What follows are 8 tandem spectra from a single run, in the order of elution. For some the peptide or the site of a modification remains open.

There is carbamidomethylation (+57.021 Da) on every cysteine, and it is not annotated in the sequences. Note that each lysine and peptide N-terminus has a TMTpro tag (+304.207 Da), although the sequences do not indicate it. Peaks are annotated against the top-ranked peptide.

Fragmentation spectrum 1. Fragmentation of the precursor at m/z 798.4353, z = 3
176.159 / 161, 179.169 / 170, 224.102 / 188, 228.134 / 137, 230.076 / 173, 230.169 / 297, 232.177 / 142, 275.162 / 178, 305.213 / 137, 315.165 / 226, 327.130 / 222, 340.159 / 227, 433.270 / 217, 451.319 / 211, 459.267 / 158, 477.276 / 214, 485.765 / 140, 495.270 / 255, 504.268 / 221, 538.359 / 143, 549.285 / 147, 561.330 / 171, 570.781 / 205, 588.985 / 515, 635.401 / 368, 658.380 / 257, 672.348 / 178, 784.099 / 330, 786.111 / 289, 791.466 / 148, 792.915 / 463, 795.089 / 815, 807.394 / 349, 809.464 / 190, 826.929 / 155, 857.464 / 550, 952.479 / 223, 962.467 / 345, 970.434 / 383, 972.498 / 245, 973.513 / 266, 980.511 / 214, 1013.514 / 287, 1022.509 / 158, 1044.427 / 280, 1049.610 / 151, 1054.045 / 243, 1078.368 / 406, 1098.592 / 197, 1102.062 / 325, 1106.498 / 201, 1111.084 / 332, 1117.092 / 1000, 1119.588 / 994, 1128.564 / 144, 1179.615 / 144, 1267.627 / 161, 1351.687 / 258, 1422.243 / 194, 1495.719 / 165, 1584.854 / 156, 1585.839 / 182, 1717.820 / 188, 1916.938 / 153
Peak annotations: {"y1": 451.319, "y2": 538.359, "y3": 635.401, "y5": 809.464, "y9^2": 561.330, "b7^2": 495.270, "b11^2": 672.348, "b14": 1584.854, "b14^2": 792.915, "y5-H2O": 791.466, "b7-NH3": 972.498, "whole tag": 305.213}
Peptide call: GEAAAERPGEAAVASSPSK, 0.90
Calculated monoisotopic mass: 2392.2843 Da; Precursor error: -0.1 ppm; Bond coverage: 7 of 18

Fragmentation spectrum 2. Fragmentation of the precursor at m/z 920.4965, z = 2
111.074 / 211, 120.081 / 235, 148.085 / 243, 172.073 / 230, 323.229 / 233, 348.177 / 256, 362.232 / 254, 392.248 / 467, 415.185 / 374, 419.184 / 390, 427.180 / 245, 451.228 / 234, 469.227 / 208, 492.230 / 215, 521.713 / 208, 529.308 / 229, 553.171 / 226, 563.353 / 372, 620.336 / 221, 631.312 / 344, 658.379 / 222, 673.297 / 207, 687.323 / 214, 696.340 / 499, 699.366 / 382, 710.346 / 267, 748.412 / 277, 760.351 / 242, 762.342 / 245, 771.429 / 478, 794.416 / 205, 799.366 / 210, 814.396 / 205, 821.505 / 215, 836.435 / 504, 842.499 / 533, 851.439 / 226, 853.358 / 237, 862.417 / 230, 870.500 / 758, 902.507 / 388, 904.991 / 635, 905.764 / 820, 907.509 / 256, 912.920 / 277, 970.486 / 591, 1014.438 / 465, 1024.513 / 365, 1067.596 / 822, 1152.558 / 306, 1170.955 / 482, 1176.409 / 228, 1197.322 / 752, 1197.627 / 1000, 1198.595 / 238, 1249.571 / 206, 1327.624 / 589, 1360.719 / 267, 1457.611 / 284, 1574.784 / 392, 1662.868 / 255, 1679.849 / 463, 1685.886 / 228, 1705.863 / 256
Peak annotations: {"y5": 631.312, "y6": 760.351, "y8": 970.486, "y10": 1198.595, "b1": 392.248, "b2": 529.308, "b4": 771.429, "b5": 870.500, "a5": 842.499}
Peptide call: SHLEVPLEENVNR, 0.90
Calculated monoisotopic mass: 1838.9811 Da; Precursor error: -1.4 ppm; Bond coverage: 7 of 12

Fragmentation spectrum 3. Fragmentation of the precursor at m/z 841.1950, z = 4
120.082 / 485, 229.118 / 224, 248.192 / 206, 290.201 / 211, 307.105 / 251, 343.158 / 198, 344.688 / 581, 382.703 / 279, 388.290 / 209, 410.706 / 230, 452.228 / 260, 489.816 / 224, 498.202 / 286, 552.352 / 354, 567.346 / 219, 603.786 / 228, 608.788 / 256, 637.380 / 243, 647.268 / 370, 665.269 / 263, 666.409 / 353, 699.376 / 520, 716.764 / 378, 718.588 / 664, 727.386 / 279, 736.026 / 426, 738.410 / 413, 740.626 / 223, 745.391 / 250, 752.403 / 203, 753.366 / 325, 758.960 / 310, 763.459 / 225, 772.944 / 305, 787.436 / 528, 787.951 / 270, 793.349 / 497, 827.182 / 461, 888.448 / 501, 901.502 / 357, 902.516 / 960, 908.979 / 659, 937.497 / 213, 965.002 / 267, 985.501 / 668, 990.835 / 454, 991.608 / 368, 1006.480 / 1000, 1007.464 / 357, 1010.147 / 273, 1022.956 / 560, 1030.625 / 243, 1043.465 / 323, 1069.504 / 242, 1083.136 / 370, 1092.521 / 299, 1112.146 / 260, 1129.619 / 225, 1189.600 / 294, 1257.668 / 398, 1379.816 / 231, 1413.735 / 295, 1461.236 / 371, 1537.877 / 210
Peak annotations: {"y3": 637.380, "y4": 752.403, "y8^2": 787.436, "y10^2": 908.979, "b8": 1006.480}
Peptide call: NETGGGEGVEVLVNEPYEKDGEK, 0.60

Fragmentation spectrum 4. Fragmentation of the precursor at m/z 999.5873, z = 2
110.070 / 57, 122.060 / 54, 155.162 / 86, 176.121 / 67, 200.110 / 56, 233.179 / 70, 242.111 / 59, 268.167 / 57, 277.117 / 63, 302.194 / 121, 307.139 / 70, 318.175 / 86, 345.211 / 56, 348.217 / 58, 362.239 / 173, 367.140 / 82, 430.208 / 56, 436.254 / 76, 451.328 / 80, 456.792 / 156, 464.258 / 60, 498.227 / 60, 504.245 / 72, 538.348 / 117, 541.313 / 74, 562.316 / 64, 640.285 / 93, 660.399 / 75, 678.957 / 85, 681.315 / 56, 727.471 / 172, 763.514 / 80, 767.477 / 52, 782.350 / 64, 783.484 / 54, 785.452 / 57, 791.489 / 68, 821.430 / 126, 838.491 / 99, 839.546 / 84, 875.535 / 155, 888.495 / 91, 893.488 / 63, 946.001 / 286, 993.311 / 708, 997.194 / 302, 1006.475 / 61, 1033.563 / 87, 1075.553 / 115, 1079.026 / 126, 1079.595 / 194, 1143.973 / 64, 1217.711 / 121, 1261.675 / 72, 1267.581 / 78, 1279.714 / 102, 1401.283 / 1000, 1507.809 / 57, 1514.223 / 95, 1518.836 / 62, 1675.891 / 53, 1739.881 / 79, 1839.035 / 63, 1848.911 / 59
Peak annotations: {"y1": 451.328, "y7^2": 562.316, "b1": 362.239, "b5": 875.535, "y9-H2O^2": 660.399}
Peptide call: GWLTINNISLMK, 0.90
Calculated monoisotopic mass: 1997.1629 Da; Precursor error: -1.4 ppm; Bond coverage: 3 of 11

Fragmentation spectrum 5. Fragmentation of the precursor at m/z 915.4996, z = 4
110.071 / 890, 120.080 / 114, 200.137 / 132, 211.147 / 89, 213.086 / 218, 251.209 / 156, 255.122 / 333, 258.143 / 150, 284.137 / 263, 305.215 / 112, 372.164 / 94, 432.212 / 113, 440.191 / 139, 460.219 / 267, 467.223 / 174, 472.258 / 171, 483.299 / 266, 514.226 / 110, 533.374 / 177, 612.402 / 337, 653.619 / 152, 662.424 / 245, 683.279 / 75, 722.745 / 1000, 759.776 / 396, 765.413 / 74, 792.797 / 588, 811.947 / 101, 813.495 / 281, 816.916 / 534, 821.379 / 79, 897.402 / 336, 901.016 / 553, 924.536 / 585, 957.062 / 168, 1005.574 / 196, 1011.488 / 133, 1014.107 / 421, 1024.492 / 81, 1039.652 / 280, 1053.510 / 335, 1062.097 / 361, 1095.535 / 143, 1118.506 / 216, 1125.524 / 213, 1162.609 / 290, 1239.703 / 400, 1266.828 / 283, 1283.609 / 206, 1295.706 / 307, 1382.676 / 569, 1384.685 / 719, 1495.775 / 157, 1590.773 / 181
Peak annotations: {"y9": 1024.492, "y12": 1283.609, "y13": 1382.676, "y14": 1495.775, "y15^2": 816.916, "b6": 1266.828, "b12^2": 957.062, "b15^3": 759.776, "b16^3": 792.797, "b13-NH3^2": 1005.574, "internal-VSA": 258.143, "immonium H": 110.071, "whole tag": 305.215}
Peptide call: TLKLTTPTYGDLNHLVSATMSGVTTCLR, 0.90
Calculated monoisotopic mass: 3657.9719 Da; Precursor error: -0.7 ppm; Bond coverage: 7 of 27

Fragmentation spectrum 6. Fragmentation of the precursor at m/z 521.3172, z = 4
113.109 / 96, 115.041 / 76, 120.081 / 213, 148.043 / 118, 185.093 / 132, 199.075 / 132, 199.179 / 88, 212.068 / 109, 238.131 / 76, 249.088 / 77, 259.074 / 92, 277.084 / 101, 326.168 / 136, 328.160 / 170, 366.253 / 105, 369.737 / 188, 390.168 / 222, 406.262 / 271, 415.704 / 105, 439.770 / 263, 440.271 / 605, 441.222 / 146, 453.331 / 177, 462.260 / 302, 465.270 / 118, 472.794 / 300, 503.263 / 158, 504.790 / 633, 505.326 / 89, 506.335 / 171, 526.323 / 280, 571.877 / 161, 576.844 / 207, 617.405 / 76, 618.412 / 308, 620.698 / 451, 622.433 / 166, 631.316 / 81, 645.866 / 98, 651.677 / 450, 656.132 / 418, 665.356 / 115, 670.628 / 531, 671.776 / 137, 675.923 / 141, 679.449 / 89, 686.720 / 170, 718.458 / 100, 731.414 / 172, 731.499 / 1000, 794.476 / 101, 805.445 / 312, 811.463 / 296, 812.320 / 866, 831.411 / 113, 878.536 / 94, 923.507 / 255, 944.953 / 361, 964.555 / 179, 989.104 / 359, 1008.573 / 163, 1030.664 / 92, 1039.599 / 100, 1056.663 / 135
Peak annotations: {"b1": 406.262, "b2": 505.326, "b3": 618.412, "b4": 731.499, "b5": 878.536, "b7-CH4SO": 1056.663}
Peptide call: TVLIM[Oxidation]ELINNVAK, 0.90
Calculated monoisotopic mass: 2081.2415 Da; Precursor error: -0.9 ppm; Bond coverage: 5 of 12

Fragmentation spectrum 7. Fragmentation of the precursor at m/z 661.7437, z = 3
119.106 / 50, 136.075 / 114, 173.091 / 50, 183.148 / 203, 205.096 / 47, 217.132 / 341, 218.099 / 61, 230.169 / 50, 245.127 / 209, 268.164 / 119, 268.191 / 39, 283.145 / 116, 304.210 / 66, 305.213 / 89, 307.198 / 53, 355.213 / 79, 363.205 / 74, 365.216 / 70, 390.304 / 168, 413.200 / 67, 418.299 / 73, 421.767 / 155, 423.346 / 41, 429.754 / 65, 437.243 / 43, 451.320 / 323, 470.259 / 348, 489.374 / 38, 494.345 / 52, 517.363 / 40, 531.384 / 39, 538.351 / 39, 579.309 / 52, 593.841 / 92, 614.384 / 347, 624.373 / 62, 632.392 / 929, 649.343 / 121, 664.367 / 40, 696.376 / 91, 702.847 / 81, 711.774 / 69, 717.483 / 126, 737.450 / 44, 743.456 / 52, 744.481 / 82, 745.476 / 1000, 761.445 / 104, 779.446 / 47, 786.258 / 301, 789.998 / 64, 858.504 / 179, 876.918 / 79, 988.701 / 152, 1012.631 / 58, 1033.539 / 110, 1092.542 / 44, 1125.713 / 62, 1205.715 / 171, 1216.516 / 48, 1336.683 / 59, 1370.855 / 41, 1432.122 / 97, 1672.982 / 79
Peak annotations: {"y1": 451.320, "y2": 614.384, "y3": 761.445, "y4": 858.504, "y4^2": 429.754, "b1": 418.299, "b2": 517.363, "b3": 632.392, "b4": 745.476, "b7": 1012.631, "b8": 1125.713, "a1": 390.304, "a2": 489.374, "a4": 717.483, "internal-PF-CO": 217.132, "internal-PF": 245.127, "internal-PLG": 268.164, "immonium Y": 136.075, "whole tag": 305.213}
Peptide call: LVDLPLGLPFYK, 0.99
Calculated monoisotopic mass: 1982.2102 Da; Precursor error: -0.5 ppm; Bond coverage: 9 of 11

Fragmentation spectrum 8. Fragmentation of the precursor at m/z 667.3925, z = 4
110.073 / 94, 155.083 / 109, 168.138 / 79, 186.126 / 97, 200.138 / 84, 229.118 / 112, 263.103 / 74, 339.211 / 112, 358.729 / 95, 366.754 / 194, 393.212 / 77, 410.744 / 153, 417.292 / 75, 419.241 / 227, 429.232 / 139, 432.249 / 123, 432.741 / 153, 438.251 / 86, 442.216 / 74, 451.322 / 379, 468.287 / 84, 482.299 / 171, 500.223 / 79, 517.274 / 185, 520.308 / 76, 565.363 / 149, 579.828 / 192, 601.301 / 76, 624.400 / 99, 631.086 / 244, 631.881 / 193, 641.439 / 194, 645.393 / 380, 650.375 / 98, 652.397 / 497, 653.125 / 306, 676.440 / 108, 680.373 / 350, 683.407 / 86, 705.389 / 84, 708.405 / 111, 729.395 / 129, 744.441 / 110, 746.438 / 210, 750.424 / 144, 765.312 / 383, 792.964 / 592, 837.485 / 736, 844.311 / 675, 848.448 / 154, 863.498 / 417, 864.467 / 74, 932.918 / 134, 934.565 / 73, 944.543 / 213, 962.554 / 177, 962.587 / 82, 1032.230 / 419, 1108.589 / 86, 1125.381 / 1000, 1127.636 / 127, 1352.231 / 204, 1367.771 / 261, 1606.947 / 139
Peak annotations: {"y1": 451.322, "y3": 683.407, "y5": 837.485, "y5^2": 419.241, "y11^2": 746.438, "b2": 565.363, "b3": 652.397, "b5": 863.498, "b6": 962.554, "b6-H2O": 944.543, "a3": 624.400, "a6": 934.565, "internal-TLVD": 429.232}
Peptide call: IFSPNVVNLTLVDLPGMTK, 0.90
Calculated monoisotopic mass: 2665.5374 Da; Precursor error: +1.3 ppm; Bond coverage: 8 of 18

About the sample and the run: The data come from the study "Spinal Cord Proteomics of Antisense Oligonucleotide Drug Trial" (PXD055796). Biological source: Homo sapiens. Post-mortem spinal cord tissue from C9orf72 ALS patients treated with the antisense oligonucleotide BIIB078, untreated C9orf72 ALS cases and controls was profiled by global proteomics to assess target engagement and proteome changes. Samples were TMT-multiplexed in two batches, each fractionated offline by high-pH reversed-phase chromatography. Sample details: run type: fraction series; material: spinal cord tissue; extract: high-pH reversed-phase peptide fraction; fraction: 49. The enzyme used for digestion was trypsin. Measured on Orbitrap Astral (HCD).